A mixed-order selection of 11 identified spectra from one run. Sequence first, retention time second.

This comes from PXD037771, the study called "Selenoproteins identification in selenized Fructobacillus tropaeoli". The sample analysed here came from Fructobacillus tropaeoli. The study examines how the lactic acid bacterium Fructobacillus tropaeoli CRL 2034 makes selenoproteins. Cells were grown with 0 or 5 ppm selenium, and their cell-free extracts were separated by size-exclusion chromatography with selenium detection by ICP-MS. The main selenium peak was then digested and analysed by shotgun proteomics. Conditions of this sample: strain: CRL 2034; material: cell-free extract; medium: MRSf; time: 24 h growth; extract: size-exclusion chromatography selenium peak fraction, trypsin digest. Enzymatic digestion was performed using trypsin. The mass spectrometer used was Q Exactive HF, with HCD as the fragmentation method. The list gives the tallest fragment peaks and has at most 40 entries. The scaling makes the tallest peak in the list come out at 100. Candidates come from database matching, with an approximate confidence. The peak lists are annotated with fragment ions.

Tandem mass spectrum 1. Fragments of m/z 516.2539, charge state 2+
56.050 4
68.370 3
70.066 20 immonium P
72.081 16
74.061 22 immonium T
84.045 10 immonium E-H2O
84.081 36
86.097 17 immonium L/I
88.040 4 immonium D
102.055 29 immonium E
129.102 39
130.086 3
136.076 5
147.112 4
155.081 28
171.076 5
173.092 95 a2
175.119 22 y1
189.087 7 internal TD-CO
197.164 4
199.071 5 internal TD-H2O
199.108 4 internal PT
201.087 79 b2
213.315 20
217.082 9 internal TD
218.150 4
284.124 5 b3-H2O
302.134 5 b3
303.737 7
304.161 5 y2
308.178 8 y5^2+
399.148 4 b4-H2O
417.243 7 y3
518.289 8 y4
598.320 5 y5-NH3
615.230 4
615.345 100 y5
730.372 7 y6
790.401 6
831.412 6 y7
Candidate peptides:
#1 AETDPTLER - 99%
Eluted at 33.0 min

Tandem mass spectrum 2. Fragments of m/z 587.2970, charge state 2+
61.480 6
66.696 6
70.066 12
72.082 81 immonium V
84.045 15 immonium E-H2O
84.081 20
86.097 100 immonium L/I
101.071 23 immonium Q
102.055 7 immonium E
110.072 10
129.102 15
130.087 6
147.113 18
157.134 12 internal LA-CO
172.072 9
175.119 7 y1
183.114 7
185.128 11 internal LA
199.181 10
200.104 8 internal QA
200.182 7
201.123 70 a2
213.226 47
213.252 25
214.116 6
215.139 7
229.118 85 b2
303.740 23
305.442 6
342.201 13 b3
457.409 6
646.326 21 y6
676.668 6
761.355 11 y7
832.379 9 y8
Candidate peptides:
#1 VELADGSQAQR - 99%
Eluted at 32.6 min

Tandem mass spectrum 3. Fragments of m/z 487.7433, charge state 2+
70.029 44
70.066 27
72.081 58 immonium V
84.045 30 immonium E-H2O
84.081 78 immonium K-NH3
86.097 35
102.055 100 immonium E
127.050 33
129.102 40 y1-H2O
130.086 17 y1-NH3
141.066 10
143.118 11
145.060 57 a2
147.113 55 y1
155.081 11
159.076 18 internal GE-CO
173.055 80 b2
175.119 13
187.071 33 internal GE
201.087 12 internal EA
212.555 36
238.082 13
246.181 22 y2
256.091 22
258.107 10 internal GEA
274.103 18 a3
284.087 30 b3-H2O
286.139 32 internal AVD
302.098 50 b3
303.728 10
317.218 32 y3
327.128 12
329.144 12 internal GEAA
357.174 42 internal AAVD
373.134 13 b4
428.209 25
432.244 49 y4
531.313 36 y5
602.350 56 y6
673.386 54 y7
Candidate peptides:
#1 N(+0.98)GEAAVDAVK - 98%
Eluted at 37.9 min

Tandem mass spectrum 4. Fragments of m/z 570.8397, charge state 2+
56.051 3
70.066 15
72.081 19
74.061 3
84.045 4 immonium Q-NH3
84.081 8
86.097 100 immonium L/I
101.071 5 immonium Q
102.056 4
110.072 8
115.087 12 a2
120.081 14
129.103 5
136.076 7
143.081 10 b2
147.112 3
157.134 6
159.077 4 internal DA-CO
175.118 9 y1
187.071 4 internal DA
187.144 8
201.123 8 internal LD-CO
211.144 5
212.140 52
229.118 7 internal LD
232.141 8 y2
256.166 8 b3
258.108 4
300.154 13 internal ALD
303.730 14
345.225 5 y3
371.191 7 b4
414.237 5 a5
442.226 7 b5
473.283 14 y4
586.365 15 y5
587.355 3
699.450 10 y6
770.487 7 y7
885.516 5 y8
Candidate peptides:
#1 AALDALIQIGR - 99%
Eluted at 63.2 min

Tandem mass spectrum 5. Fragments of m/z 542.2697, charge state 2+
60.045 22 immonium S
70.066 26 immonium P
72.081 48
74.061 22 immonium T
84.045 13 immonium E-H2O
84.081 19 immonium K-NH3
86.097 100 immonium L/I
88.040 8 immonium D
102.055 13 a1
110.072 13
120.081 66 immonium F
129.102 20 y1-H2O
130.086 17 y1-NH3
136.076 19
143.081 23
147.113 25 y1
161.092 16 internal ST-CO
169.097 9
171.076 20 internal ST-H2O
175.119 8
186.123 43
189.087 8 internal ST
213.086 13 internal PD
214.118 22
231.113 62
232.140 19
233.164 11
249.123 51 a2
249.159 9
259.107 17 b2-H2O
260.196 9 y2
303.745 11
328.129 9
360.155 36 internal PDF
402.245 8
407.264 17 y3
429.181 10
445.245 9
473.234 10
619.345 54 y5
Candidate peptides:
#1 EFSTPDFIK - 98%
Eluted at 55.6 min

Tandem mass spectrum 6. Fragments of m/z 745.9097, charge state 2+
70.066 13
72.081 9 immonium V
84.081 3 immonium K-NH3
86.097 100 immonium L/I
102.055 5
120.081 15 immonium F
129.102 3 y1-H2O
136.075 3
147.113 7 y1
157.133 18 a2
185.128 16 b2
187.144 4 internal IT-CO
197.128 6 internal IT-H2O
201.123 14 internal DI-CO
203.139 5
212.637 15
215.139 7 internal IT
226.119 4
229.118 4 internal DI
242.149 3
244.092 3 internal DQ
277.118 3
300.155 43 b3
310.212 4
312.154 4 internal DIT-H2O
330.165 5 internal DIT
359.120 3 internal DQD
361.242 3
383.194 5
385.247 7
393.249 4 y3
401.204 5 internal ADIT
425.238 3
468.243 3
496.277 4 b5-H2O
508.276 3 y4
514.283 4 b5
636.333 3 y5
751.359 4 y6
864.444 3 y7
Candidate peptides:
#1 LADITLLDQDFVK - 98%
Eluted at 66.8 min

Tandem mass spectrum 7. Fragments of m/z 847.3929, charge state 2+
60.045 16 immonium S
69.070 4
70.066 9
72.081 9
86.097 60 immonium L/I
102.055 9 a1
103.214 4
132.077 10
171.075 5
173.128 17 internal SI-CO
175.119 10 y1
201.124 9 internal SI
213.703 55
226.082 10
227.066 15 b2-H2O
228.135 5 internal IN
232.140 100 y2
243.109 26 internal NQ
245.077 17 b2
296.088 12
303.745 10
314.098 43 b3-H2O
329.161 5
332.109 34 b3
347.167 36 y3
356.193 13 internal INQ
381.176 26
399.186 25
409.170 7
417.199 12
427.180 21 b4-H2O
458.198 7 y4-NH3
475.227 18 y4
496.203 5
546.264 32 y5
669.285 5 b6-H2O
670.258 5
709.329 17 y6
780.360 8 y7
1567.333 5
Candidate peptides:
#1 EDSINQLNAYAQN(+0.98)GR - 99%
Eluted at 46.8 min

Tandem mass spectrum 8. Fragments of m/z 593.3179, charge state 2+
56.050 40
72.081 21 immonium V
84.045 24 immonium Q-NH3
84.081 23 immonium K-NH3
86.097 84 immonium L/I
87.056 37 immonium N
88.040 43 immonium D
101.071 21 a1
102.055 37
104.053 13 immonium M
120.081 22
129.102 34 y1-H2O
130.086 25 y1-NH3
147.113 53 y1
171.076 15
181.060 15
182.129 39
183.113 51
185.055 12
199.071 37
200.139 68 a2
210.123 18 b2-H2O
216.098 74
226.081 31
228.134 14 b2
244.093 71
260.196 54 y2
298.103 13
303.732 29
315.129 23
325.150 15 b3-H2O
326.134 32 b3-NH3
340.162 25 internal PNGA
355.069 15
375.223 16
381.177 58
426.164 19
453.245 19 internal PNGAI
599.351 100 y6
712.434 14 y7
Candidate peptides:
#1 QVDMLPNGAIK - 99%
Eluted at 49.8 min

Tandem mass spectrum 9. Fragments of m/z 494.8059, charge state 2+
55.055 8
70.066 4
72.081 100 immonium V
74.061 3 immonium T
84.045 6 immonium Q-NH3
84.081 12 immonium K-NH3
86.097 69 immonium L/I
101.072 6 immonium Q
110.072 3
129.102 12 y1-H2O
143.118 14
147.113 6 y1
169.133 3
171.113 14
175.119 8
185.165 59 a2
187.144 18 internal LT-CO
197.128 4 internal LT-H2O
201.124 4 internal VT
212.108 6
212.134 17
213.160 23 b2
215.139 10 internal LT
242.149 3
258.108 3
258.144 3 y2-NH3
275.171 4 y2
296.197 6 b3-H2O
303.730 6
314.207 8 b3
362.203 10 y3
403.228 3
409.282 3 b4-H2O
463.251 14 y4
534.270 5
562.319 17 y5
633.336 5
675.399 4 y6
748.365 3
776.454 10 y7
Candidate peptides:
#1 VLTIVTSQK - 99%
Eluted at 44.2 min

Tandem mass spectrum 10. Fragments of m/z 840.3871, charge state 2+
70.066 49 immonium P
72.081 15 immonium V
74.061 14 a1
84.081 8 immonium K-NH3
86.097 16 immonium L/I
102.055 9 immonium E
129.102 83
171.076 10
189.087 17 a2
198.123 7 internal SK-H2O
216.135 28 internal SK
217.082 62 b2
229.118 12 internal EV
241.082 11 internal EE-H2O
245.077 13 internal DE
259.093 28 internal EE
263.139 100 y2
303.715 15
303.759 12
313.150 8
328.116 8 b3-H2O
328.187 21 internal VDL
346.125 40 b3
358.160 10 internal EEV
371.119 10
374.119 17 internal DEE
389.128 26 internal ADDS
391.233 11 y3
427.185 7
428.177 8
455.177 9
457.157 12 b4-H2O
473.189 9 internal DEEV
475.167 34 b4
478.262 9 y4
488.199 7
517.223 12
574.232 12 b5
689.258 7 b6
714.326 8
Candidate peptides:
#1 TDEEVDLVADDSKPF - 99%
Eluted at 57.0 min

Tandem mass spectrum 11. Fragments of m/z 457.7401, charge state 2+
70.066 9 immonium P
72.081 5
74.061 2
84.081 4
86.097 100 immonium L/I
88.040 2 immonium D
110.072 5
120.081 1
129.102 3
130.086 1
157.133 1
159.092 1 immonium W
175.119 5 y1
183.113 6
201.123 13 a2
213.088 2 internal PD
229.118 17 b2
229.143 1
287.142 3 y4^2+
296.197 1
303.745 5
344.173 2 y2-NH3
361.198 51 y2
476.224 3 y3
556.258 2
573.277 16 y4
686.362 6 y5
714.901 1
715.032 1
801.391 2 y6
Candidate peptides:
#1 LDLPDWR - 99%
Eluted at 57.8 min